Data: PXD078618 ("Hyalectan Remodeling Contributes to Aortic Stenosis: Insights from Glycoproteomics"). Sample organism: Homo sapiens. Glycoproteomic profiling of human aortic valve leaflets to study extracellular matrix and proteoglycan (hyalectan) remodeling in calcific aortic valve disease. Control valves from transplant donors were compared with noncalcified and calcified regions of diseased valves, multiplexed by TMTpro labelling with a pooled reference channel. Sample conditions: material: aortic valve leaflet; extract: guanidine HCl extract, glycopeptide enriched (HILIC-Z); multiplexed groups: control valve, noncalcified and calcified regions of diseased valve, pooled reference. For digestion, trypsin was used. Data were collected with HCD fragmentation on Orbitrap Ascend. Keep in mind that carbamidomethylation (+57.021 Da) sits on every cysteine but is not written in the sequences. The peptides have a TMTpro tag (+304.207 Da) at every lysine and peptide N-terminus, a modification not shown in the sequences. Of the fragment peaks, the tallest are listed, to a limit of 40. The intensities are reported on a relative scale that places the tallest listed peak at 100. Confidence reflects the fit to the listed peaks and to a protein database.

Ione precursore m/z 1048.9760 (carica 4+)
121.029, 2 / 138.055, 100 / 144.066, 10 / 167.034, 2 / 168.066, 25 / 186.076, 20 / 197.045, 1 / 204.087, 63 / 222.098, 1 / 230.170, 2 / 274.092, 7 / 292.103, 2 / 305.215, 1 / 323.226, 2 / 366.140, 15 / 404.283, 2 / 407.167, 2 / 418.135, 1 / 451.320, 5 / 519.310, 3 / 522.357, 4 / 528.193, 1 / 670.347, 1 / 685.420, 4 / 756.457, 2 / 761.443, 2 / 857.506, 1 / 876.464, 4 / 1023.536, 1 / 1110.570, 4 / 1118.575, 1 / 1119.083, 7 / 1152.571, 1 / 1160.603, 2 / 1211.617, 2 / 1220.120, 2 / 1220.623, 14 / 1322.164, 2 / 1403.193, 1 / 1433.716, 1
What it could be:
  VDLEDFEN[Glycan:HexNAc5Hex4NeuAc1]NTAYAK as its M+1 isotope [90%]
Backbone bonds with an ion: 11 of 13; From protein: Microfibril-associated glycoprotein 4 (MFAP4, P55083); Residues: 130-143; Taxon: Homo sapiens; Measured neutral mass: 4191.875 Da (M+1 peak); Residues the ladder does not order: L3-E4
Peak identities: HexNAc fragment (138.06) | HexNAc fragment (144.07) | HexNAc-2H2O (168.07) | HexNAc-H2O (186.08) | HexNAc (204.09) | NeuAc-H2O (274.09) | NeuAc (292.10) | whole tag (305.22) | HexHexNAc (366.14) | b1 (404.28) | y1 (451.32) | b2 (519.31) | y2 (522.36) | Hex2HexNAc (528.19) | y3 (685.42) | y4 (756.46) | b4 (761.44) | y5 (857.51) | b5 (876.46) | b6 (1023.54) | Y0²⁺ (1119.08) | b7 (1152.57) | Y1²⁺ (1220.62) | Y2²⁺ (1322.16) | Y3²⁺ (1403.19)